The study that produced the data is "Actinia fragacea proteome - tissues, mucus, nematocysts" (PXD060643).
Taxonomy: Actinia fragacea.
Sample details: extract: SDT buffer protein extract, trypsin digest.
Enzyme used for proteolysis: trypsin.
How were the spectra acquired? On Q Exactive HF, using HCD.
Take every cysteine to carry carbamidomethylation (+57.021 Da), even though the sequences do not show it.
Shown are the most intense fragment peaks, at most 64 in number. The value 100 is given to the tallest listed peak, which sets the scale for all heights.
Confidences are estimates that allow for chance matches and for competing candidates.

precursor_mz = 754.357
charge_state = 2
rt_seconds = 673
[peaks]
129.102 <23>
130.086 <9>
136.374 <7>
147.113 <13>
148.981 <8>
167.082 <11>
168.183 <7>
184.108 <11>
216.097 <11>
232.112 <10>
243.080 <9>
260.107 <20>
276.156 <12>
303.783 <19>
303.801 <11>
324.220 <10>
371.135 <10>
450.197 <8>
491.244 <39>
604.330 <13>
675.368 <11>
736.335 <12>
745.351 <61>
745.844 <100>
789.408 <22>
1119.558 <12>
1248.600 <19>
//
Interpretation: QMESDKNAISQEK
Conf.: very strong, 99%
Mods: none | Calculated monoisotopic mass: 1506.6984 Da | Matched intensity: 79% | Bonds covered: 8 of 12 | Order not shown by the fragments: Q1-M2, S4-K6, S10-Q11
What each peak is:
mz,ion
745.84,prec-17^2
745.35,prec-18^2
491.24,y_4
129.10,y_1-18
789.41,y_7
260.11,b_2
1248.60,y_11
147.11,y_1
604.33,y_5
276.16,y_2
1119.56,y_10
675.37,y_6
216.10,int SQ
232.11,a_2
371.14,b_3-18
243.08,b_2-17
130.09,y_1-17